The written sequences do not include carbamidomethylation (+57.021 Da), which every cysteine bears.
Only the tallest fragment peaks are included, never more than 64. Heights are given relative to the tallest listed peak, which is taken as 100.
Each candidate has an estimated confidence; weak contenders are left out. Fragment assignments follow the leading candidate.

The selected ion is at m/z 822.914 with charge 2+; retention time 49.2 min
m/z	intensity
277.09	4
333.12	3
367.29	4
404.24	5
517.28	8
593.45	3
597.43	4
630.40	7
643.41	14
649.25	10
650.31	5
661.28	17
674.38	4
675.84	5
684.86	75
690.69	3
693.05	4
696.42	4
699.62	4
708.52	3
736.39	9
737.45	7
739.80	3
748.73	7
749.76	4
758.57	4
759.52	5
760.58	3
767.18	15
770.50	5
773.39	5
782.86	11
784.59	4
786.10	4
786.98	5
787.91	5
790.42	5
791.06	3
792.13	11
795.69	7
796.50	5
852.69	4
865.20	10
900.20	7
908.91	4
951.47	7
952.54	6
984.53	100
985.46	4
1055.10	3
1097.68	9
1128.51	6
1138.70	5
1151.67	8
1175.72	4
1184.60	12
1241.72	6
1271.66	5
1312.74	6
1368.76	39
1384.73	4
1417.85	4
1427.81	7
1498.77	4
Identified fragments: y3 +N[Deamidated]AK = 333.12, y4 +A = 404.24, y5 +I = 517.28, y6 +I = 630.40, y7 +E = 759.52, y9 +PQ = 984.53, y10 +L = 1097.68, y11 +S = 1184.60, y12 +S = 1271.66, y13 +P = 1368.76, y13^2+ = 684.86, b2 +M[Oxidation]E = 277.09, b6 = 661.28, b10 = 1128.51, b11 +I = 1241.72, b12 +A = 1312.74, b13 +N[Deamidated] = 1427.81, b14 +A = 1498.77, b6-H2O = 643.41, y9 isotope = 985.46
Proposed sequence: M[Oxidation]EPSSLPQEIIAN[Deamidated]AK
Confidence in the match: 98%
Runners-up: n/a
Modifications: oxidation on M1 and deamidation on N13
Elemental formula: C70H117N17O26S
Calculated monoisotopic mass: 1643.8076 Da
Matched intensity: 58%
Bond coverage: 12 of 14
Order taken from the database: M1-E2, P7-Q8

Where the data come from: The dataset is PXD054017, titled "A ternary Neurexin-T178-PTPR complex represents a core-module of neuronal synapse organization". Species in the dataset: Mus musculus and Rattus norvegicus. Experimental condition: material: brain membrane fraction; treatment: affinity purification with anti-CAC1E; method: Orbitrap Elite, CID top10. Cleavage enzyme: trypsin. The fragments were produced by CID. Fragment tolerance: 0.5 m/z.